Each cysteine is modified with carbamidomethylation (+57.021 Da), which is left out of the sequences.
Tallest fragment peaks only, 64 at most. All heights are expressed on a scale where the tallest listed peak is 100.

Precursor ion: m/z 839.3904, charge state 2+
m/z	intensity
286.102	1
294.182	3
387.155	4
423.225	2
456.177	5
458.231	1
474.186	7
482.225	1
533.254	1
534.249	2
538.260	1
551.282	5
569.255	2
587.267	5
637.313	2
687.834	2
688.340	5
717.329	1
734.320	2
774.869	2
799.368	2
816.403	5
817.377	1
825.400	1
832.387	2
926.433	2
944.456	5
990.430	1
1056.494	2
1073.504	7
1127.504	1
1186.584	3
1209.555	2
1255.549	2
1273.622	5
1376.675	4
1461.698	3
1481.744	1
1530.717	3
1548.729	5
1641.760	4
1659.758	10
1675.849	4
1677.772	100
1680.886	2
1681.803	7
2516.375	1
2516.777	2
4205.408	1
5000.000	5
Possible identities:
1. (ac)-SSSTSIEQQHQEFK (confidence 0.99)
PTMs: acetylation on the N-terminus | Chemical formula: C70H108N20O28 | Theoretical neutral mass: 1676.7642 Da | Share of listed intensity explained: 73% | Bonds covered: 12 of 13 | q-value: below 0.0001 | Residues whose order the peaks leave open: F13-K14
Annotation: precursor at 1677.772; b5-H2O at 474.186; y8 at 1073.504; y10 at 1273.622; y7 at 944.456; y4 at 551.282; b6-H2O at 587.267; y6 at 816.403; y13 at 1548.729; y5 at 688.340; b4-H2O at 387.155; y12 at 1461.698; y2 at 294.182; y13-H2O at 1530.717; y9 at 1186.584; y11²⁺ at 687.834; y10²⁺ at 637.313; y6-NH3 at 799.368; y13²⁺ at 774.869; b11 at 1255.549; b7 at 734.320; y3 at 423.225; b3-H2O at 286.102; b10 at 1127.504; b9 at 990.430

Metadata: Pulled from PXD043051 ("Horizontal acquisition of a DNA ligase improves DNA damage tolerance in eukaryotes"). The analysed material came from Adineta vaga. The sample: material: whole animal soluble protein extract. Proteins were cut into peptides with trypsin. Note that the instrument was timsTOF Pro.